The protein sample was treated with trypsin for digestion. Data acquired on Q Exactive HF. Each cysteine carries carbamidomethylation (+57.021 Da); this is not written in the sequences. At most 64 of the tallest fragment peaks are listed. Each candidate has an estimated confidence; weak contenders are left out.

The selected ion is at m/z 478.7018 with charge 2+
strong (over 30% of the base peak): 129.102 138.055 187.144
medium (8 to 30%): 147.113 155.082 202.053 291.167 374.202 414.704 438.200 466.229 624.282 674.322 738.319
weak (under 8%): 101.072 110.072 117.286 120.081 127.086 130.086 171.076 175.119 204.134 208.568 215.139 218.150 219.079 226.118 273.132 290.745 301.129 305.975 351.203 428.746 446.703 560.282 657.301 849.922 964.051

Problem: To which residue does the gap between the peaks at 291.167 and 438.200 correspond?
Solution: The residue mass of methionine (M) with oxidation is 147.035, which matches the gap of 147.033.

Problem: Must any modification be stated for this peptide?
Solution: Yes. Reportable: oxidation on M2 and oxidation on M5.

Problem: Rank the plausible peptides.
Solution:
#1 AM[+15.9949]NWM[+15.9949]SGK 0.99

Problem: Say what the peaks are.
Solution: {"y1-H2O": 129.102, "y6-CH4SO": 674.322, "y6": 738.319, "b2-CH4SO": 155.082, "y4": 438.200, "y3": 291.167, "y1": 147.113, "y5": 624.282, "y4-CH4SO": 374.202, "y2": 204.134, "y5-CH4SO": 560.282, "y1-NH3": 130.086, "prec-CH4SO 2+": 446.703, "b2": 219.079}

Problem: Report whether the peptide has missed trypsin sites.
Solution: No missed sites.

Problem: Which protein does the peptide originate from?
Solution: ATP-dependent 6-phosphofructokinase, muscle type (PFKM, P08237), residues 683 to 690.